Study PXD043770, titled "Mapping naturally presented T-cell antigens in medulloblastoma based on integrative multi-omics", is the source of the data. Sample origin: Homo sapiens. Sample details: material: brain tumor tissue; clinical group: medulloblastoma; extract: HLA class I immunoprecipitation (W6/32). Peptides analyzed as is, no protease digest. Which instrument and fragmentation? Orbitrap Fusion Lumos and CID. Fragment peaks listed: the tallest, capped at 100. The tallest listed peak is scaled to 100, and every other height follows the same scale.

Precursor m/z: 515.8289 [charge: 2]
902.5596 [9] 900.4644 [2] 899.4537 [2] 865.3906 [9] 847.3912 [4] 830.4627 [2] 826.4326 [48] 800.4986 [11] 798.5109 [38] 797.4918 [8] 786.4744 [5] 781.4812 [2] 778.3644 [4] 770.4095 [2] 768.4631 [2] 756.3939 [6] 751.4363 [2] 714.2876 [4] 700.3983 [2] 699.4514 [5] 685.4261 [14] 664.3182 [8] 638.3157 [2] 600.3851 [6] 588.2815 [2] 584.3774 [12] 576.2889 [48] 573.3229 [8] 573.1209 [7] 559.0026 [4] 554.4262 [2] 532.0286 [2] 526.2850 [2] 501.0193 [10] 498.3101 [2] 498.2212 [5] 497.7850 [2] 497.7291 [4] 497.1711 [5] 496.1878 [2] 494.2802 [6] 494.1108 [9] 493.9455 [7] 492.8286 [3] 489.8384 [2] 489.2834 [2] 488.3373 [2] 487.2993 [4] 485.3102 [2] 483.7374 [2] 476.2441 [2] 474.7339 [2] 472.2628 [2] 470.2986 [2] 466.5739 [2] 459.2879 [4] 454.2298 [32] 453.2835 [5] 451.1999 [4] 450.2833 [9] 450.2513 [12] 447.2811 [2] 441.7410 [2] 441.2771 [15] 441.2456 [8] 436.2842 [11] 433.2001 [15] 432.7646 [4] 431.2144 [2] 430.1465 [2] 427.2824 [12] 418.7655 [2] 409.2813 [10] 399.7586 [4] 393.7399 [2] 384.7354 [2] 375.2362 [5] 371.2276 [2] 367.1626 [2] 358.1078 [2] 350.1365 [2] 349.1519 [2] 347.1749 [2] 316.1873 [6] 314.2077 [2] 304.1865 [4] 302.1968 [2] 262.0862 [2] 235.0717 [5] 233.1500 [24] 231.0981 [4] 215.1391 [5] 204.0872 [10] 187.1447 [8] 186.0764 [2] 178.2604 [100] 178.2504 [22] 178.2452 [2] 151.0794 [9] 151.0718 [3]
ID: KEKVVTITL
ID confidence: firm
Mods: none
Chemical formula: C47H87N11O14
Backbone bonds with an ion: 6 of 8
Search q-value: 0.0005
Protein match: Inter-alpha-trypsin inhibitor heavy chain H2 (ITIH2, P19823)
Residues: 810-818
Species: Homo sapiens
Measured neutral mass: 1029.643 Da
Stretches of unproven order: E2-V4
Fragment annotation: {"b7": 798.5109, "y2": 233.1500, "b8-H2O 2+": 441.2771, "b6": 685.4261, "b5": 584.3774, "y8": 902.5596, "b8 2+": 450.2833, "y2-H2O": 215.1391, "b7 2+": 399.7586, "b7-NH3": 781.4812, "y4": 447.2811, "b4": 485.3102}
Likely co-fragmented peptide: TETVLRQAI, charge 2, m/z 515.80; its peaks: b2 231.0981, b4 431.2144, y4 487.2993, y5 600.3851, y6 699.4514, b6 700.3983, y7 800.4986